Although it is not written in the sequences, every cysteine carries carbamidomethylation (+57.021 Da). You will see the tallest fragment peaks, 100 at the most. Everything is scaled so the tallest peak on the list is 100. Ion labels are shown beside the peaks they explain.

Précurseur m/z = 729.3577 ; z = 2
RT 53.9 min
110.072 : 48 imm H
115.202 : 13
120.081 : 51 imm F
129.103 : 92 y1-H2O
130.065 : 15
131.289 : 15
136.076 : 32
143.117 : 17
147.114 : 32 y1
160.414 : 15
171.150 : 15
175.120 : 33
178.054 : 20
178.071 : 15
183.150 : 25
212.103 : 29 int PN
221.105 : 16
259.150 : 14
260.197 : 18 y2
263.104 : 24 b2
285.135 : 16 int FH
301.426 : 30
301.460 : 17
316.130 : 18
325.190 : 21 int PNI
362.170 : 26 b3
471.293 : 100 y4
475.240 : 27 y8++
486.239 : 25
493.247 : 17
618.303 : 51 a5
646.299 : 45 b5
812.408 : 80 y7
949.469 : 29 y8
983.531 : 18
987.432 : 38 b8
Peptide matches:
- FDVFHPEDPNIK (prob. 0.99)
Modifications: none | Precursor error: +1.5 ppm | Source protein: Prostate-associated microseminoprotein (msmbl, A0AB13A7F1) | Location: 90-101 | Precursor neutral mass: 1456.701 Da | Residues the ladder does not order: F1-D2, P6-D8, P9-N10

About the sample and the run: The sample under study is from Danio rerio. The sample: material: gastrointestinal tract. Protease used: trypsin. Fragment spectra were generated by HCD and measured on Q Exactive HF.